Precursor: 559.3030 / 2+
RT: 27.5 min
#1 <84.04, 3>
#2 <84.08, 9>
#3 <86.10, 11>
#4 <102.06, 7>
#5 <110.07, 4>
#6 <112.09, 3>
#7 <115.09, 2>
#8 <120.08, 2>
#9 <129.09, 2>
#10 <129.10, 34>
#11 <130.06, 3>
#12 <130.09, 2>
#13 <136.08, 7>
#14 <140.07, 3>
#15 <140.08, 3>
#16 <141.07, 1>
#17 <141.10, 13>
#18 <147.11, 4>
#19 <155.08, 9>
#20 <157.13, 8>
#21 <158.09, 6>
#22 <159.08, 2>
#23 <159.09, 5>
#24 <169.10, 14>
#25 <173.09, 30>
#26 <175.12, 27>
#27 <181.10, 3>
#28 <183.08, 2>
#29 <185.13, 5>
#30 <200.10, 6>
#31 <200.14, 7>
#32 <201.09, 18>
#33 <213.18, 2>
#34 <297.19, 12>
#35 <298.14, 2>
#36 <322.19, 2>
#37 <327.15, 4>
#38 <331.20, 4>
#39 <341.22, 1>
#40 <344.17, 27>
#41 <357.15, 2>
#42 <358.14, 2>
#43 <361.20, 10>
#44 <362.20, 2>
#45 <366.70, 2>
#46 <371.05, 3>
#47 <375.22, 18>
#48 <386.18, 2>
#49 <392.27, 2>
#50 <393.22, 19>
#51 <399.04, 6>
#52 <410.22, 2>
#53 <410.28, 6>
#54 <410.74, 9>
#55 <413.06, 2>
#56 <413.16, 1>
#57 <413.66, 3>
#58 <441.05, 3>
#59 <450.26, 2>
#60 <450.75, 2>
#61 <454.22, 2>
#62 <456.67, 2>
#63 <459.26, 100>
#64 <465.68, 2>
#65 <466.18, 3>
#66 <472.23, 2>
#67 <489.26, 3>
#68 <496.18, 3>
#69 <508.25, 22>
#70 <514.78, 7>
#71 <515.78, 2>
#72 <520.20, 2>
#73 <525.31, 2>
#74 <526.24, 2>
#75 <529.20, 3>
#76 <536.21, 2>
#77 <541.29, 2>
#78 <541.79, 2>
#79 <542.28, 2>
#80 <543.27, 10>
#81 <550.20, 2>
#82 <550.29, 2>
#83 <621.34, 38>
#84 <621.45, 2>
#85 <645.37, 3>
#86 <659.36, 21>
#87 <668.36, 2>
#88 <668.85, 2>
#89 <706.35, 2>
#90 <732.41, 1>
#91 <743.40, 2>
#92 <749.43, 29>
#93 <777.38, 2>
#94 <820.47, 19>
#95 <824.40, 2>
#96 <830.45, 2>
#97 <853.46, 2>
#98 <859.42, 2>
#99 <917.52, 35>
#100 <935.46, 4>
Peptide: AEPAKIDAFR
Estimated confidence: very high, 99%
Runners-up: n/a
Chemical formula: C50H80N14O15; Monoisotopic mass: 1116.5928 Da; Mass error: -1.2 ppm; Share of listed intensity explained: 63%; Bonds covered: 8 of 9; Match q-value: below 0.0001; Organism: Mus musculus
Peak labels: 459.26 (y8^2+), 621.34 (y5), 917.52 (y8), 173.09 (a2), 749.43 (y6), 175.12 (y1), 508.25 (y4), 820.47 (y7), 393.22 (y3), 375.22 (y6^2+), 201.09 (b2), 169.10 (internal-PA), 141.10 (internal-PA-28), 297.19 (internal-PAK), 86.10 (imm L/I), 84.08 (imm K-17), 410.74 (y7^2+), 514.78 (y9-18^2+), 200.14 (internal-AK), 102.06 (imm E), 158.09 (y1-17), 410.28 (internal-PAKI), 112.09 (imm R-17), 84.04 (imm E-18), 450.75 (y8-17^2+), 450.26 (y8-18^2+), 298.14 (b3), 120.08 (imm F), 322.19 (y2), 366.70 (y6-17^2+), 183.08 (b2-18)

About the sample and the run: Sample species: Mus musculus. Digestion: trypsin. The spectra come from Q Exactive HF, and fragmentation was by HCD.